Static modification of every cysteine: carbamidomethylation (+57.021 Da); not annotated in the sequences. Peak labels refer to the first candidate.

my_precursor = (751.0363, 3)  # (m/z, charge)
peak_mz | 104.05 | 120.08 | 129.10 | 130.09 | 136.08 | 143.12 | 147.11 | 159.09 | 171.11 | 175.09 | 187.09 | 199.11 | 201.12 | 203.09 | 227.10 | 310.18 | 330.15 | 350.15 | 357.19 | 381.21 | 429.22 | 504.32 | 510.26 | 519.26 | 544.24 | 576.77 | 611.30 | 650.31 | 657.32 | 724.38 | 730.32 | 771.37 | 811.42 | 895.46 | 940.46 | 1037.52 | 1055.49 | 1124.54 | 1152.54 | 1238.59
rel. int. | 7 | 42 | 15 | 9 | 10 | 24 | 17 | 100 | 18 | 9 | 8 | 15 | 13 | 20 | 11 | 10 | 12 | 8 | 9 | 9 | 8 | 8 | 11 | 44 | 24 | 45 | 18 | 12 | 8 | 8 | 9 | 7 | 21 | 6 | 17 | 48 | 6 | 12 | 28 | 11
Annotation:
147.11: y1 +K
310.18: y2 +Y
381.21: y3 +A
510.26: y4 +E
611.30: y5 +T
724.38: y6 +L
811.42: y7 +S
940.46: y8 +E
1037.52: y9 +P
519.26: y9^2
1124.54: y10 +S
1238.59: y11 +N
171.11: b2 +AV
357.19: b3 +W
129.10: y1-H2O
130.09: y1-NH3
143.12: a2
199.11: PT internal
201.12: SL internal
227.10: PE internal
330.15: PTM internal
429.22: PTMV internal
544.24: PTMVD internal
657.32: PTMVDI internal
104.05: imm. M
136.08: imm. Y
159.09: imm. W
Call: AVWPTMVDINSPESLTEAYK
Conf.: very strong, 99%
PTMs: none
Formula: C101H155N23O33S
Calculated mass: 2250.0878 Da
Intensity explained: 71%
Bond coverage: 13 of 19
Species: Homo sapiens
Precursor neutral mass: 2250.087 Da
Residues the ladder does not order: A1-V2, P4-I9

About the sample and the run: In terms of species, the sample is from Homo sapiens. Conditions of this sample: method: Q Exactive, LC-MS/MS. Fragmentation was done with HCD.